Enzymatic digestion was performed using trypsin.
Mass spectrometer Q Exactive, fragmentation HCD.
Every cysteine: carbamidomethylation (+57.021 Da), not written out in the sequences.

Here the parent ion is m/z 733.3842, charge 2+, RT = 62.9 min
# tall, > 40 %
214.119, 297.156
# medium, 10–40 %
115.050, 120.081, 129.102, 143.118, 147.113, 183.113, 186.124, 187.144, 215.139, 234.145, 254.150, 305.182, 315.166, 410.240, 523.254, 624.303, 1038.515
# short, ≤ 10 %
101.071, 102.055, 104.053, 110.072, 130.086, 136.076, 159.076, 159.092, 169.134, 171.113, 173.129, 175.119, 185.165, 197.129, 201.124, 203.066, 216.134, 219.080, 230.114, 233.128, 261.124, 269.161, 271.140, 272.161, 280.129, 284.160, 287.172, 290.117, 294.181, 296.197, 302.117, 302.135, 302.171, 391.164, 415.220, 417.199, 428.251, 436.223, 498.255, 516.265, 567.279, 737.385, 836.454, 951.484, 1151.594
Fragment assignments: [(147.113, "y1"), (234.145, "y2"), (305.182, "y3"), (436.223, "y4"), (523.254, "y5"), (624.303, "y6"), (737.385, "y7"), (836.454, "y8"), (951.484, "y9"), (1038.515, "y10"), (1151.594, "y11"), (115.050, "b1"), (214.119, "b2"), (315.166, "b3"), (428.251, "b4"), (129.102, "y1-H2O"), (130.086, "y1-NH3"), (216.134, "y2-H2O"), (297.156, "b3-H2O"), (410.240, "b4-H2O"), (186.124, "a2"), (287.172, "a3"), (159.076, "internal AS"), (173.129, "internal VT-CO"), (183.113, "internal VT-H2O"), (187.144, "internal TI-CO"), (197.129, "internal TI-H2O"), (201.124, "internal VT"), (203.066, "internal SD"), (215.139, "internal TI"), (219.080, "internal SM"), (284.160, "internal TIS-H2O"), (290.117, "internal SMA"), (302.135, "internal SDV"), (302.171, "internal TIS"), (391.164, "internal TSMA"), (415.220, "internal ISDV"), (417.199, "internal TISD"), (104.053, "M immonium")]
Candidates, best first:
1. [+43.0058]-AVTISDVITSMASK, 85%
Modifications: carbamylation on the N-terminus | Formula: C61H108N16O23S | Mass error: +3.0 ppm | Share of listed intensity explained: 79% | Cleavages seen: 13 of 13 | Order not shown by the fragments: none